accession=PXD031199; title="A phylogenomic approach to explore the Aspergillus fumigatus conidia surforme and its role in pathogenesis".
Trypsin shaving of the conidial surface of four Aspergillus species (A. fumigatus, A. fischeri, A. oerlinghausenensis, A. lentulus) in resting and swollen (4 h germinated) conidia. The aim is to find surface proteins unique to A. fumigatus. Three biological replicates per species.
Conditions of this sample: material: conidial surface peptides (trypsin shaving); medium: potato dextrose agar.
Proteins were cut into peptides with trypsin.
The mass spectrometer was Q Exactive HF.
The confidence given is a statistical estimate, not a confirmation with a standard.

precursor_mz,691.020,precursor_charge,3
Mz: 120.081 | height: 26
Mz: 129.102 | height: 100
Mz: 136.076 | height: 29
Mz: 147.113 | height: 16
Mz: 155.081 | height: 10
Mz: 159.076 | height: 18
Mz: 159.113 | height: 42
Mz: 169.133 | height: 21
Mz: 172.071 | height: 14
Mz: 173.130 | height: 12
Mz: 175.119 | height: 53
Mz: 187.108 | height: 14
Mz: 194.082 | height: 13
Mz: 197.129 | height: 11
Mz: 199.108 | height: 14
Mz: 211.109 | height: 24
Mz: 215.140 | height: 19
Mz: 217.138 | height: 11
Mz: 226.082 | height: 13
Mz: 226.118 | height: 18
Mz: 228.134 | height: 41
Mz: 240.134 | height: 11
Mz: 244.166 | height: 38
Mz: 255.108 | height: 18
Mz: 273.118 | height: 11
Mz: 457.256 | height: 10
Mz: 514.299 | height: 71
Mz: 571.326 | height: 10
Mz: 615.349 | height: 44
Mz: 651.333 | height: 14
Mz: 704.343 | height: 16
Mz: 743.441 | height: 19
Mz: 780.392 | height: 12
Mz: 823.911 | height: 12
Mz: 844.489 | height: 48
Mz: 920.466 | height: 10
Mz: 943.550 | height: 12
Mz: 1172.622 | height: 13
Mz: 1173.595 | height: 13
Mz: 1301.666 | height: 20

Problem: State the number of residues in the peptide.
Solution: Number of residues: 19.

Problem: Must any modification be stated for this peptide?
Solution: No, none to report.

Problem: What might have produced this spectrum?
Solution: VQNGTNGVENDVTKTPLER (confidence 99%)

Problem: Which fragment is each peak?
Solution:
175.119: y1
211.109: b2-NH3
228.134: b2
255.108: NGT-H2O internal
273.118: NGT internal
514.299: y4
615.349: y5
651.333: y11++
743.441: y6
844.489: y7
943.550: y8
1172.622: y10
1301.666: y11

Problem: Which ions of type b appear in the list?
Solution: b2.

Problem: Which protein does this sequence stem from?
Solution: Hydroxymethylglutaryl-CoA synthase (IFM60648_08171, A0ABQ1ATX4, Aspergillus lentulus), residues 238 to 256.

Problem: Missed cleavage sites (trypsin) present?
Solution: Number missed: 1, directly after K14.